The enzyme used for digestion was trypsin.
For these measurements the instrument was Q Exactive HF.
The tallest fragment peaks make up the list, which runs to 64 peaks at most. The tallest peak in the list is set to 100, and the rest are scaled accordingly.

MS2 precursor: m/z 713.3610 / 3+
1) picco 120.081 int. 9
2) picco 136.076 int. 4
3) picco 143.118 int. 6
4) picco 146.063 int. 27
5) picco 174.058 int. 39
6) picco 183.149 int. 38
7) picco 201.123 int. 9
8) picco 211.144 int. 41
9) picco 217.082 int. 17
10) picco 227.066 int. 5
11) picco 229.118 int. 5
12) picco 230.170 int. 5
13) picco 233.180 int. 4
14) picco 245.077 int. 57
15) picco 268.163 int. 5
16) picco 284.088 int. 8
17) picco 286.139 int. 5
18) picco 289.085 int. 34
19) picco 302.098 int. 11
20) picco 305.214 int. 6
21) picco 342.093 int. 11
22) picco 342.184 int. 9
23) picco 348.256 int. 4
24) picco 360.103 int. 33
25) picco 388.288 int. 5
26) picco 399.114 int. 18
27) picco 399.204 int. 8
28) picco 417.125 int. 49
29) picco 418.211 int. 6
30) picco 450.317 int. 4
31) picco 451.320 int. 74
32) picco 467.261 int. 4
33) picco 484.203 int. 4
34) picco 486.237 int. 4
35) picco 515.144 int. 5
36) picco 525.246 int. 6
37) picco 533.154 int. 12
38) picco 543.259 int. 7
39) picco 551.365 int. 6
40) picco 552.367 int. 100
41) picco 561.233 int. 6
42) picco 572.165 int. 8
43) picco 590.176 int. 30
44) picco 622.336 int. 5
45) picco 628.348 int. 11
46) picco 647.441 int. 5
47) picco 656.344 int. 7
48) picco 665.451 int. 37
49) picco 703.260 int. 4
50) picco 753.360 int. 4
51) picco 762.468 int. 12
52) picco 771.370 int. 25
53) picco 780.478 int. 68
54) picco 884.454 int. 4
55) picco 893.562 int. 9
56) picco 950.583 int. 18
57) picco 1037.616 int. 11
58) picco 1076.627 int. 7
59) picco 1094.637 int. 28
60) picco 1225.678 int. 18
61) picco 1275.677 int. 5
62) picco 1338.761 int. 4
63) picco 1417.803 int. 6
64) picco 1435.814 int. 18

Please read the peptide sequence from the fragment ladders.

Precursor: m/z 713.3610; charge: 3+; neutral mass: 2137.061 Da.

From the C-terminus, the y series, with water plus one proton (19.018) as its origin:
y1 451.320: +432.302 = K(+304.21)
y2 552.367: +101.047 = T
y3 665.451: +113.084 = L/I
y4 780.478: +115.027 = D
y5 893.562: +113.084 = L/I
y6 950.583: +57.021 = G
y7 1037.616: +87.033 = S
y8 1094.637: +57.021 = G
y9 1225.678: +131.041 = M
y10 1338.761: +113.083 = L/I
y11 1435.814: +97.053 = P
Step from the final y ion to the whole peptide (MH+): 702.25 = residues left unassigned

b ladder, starting at 1.007 for a proton, read from the N-terminus:
b1 174.058: +173.051 = M with the terminal +42.01
b2 289.085: +115.027 = D
b4 533.154: +244.069 = perhaps D + E, or M(+15.99) + P (order unknown)
b5 590.176: +57.022 = G
b6 703.260: +113.084 = L/I

So far the sequence reads (+42.01)-MD[gap 244.069]GLPLMGSGLDLTK(+304.21), with masses in place of the unread parts. Read L as L or I.

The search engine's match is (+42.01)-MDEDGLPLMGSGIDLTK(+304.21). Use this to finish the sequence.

Gap 244.069 -> ED (244.070)
Calculated mass 2137.061 Da; observed 2137.061 Da.

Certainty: 0.99
Explained peaks: a1 146.063 | b1 174.058 | internal LP-CO 183.149 | internal ID-CO 201.123 | internal LP 211.144 | internal DE-CO 217.082 | internal DE-H2O 227.066 | internal ID 229.118 | internal DE 245.077 | internal GLP 268.163 | internal EDG-H2O 284.088 | internal DGL 286.139 | b2 289.085 | internal EDG 302.098 | cleaved tag 305.214 | internal DED-H2O 342.093 | internal PLM 342.184 | internal DED 360.103 | internal PLMG 399.204 | internal DEDG 417.125 | y1 451.320 | internal PLMGS 486.237 | b4-H2O 515.144 | b4 533.154 | internal PLMGSG 543.259 | y2 552.367 | b5-H2O 572.165 | b5 590.176 | y3-H2O 647.441 | y3 665.451 | b6 703.260 | y4-H2O 762.468 | y4 780.478 | y5 893.562 | y6 950.583 | y7 1037.616 | y8-H2O 1076.627 | y8 1094.637 | y9 1225.678 | y10 1338.761 | y11-H2O 1417.803 | y11 1435.814